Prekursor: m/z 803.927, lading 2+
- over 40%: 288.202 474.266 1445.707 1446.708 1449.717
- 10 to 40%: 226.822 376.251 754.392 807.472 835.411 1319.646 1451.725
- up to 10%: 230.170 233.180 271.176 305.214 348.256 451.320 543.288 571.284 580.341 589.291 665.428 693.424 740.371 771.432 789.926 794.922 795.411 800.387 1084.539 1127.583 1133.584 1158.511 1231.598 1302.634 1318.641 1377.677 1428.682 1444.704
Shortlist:
* (tmtpro)-AFGLNPNN(deam)GELR (confident)
Mods: a TMTpro tag on the N-terminus and deamidation on N8 | Molecular formula: C64[13C]7H112N18[15N]2O22 | Explained intensity: 49% | Organism: Bdellovibrio bacteriovorus | Neutral mass: 1605.839 Da | Order not shown by the fragments: P6-N7, G9-E10, L11-R12
Peak assignments: 288.202 is y(2)+, 474.266 is y(4)+, 1319.646 is b(10)+, 376.251 is b(1)+, 807.472 is b(5)+, 1133.584 is b(8)+, 589.291 is y(5)+, 693.424 is b(4)+, 795.411 is prec-NH3++, 1231.598 is y(11)+, 305.214 is whole tag, 800.387 is y(7)+, 580.341 is b(3)+, 271.176 is y(2)-NH3+, 571.284 is y(5)-H2O+, 794.922 is prec-H2O++, 1302.634 is b(10)-NH3+, 348.256 is a(1)+, 1084.539 is y(10)+, 665.428 is a(4)+

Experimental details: Proteins were proteolysed with trypsin. Run on Orbitrap Fusion Lumos.